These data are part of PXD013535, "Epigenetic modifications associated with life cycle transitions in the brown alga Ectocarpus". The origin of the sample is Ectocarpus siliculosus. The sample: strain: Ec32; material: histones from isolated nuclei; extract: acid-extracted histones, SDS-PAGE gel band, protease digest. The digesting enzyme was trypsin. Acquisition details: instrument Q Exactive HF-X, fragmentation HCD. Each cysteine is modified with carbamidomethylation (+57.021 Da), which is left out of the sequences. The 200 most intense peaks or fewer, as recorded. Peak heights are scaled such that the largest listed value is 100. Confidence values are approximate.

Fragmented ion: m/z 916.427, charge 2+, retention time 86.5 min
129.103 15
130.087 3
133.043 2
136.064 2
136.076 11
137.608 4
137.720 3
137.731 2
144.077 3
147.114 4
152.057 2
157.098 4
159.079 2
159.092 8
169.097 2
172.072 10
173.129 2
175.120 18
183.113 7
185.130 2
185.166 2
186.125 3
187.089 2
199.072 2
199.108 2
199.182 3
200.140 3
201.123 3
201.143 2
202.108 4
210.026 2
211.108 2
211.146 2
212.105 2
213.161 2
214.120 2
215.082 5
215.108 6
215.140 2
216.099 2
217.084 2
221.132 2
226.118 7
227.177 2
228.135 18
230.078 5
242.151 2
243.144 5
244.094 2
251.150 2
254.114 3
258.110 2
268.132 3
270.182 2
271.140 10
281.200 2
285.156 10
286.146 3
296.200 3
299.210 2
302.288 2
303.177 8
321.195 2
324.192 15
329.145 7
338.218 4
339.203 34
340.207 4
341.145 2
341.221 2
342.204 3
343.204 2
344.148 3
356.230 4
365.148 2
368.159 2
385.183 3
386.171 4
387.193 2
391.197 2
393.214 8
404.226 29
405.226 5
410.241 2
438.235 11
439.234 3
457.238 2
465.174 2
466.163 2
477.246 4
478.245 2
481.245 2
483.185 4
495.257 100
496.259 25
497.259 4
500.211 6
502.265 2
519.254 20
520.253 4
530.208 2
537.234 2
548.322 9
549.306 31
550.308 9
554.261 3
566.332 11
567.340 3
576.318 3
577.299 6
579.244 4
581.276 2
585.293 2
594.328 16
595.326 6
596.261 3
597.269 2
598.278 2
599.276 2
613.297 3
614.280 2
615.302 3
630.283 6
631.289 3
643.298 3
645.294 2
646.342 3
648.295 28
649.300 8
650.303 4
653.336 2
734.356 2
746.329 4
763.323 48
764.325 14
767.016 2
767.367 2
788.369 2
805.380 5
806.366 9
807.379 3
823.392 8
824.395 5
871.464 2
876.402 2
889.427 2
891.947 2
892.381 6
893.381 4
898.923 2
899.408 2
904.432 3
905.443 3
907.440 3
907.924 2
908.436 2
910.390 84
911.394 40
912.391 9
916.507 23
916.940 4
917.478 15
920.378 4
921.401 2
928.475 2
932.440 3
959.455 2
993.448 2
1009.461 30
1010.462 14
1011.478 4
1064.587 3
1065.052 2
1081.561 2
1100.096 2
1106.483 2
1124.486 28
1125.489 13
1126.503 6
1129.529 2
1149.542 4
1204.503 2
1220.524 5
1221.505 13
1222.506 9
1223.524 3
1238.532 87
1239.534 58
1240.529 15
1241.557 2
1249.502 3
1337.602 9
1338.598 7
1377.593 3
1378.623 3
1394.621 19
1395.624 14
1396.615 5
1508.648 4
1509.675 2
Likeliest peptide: (-17.03)-QVLNGVNDVFDEDTQR
Chance of being right: 99%
Share of listed intensity explained: 69% | Backbone bonds with an ion: 14 of 15 | Protein: Uncharacterized protein (Esi_0176_0063, D8LGT3) | Protein positions: 152-167
Peak identities: [(129.10, "GV-CO internal"), (144.08, "NG-CO internal"), (157.10, "GV internal"), (172.07, "NG internal"), (175.12, "y1"), (183.11, "a2"), (185.17, "VL-CO internal"), (186.13, "VN-CO internal"), (199.07, "DT-H2O internal"), (200.14, "LN-CO internal"), (211.11, "b2"), (213.16, "VL internal"), (214.12, "VN internal"), (217.08, "DT internal"), (228.14, "LN internal"), (230.08, "ND internal"), (271.14, "NGV internal"), (285.16, "LNG internal"), (296.20, "a3"), (303.18, "y2"), (324.19, "b3"), (329.15, "VND internal"), (385.18, "NGVN internal"), (386.17, "GVND internal"), (404.23, "y3"), (405.23, "y3 M+1"), (410.24, "a4"), (438.24, "b4"), (439.23, "b4 M+1"), (477.25, "b5-H2O"), (495.26, "b5"), (496.26, "b5 M+1"), (497.26, "b5 M+2"), (519.25, "y4"), (520.25, "y4 M+1"), (566.33, "a6"), (567.34, "a6 M+1"), (576.32, "b6-H2O"), (577.30, "b6-NH3"), (594.33, "b6"), (630.28, "y5-H2O"), (631.29, "y5-H2O M+1"), (648.30, "y5"), (649.30, "y5 M+1"), (650.30, "y5 M+2"), (746.33, "y13-NH3 2+"), (763.32, "y6"), (764.33, "y6 M+1"), (805.38, "b8-H2O"), (806.37, "b8-NH3"), (823.39, "b8"), (824.40, "b8 M+1"), (892.38, "y7-H2O"), (893.38, "y7-H2O M+1"), (905.44, "b9-NH3"), (910.39, "y7"), (911.39, "y7 M+1"), (912.39, "y7 M+2"), (1009.46, "y8"), (1010.46, "y8 M+1"), (1106.48, "y9-H2O"), (1124.49, "y9"), (1125.49, "y9 M+1"), (1220.52, "y10-H2O"), (1221.51, "y10-NH3"), (1222.51, "y10-NH3 M+1"), (1238.53, "y10"), (1239.53, "y10 M+1"), (1240.53, "y10 M+2"), (1337.60, "y11"), (1338.60, "y11 M+1"), (1377.59, "y12-NH3"), (1394.62, "y12"), (1395.62, "y12 M+1"), (1396.62, "y12 M+2")]